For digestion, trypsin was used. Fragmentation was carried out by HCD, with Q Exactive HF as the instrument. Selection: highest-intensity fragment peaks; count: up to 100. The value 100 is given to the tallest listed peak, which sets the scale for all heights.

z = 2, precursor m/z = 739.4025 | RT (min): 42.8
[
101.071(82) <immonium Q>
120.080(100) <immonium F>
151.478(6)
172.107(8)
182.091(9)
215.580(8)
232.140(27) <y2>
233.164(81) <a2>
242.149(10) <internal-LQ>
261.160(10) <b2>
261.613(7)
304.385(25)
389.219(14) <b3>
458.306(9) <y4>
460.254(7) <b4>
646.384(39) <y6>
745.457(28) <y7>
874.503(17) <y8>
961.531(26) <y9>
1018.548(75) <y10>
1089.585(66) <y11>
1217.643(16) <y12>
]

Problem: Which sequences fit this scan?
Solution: FLQAGSEVSTLLGR [almost certain, 99%]

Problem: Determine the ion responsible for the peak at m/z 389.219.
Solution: The signal at m/z 389.219 is annotated b3: the first 3 residues (FLQ), charge 1+.

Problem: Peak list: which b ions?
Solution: b2, b3 and b4.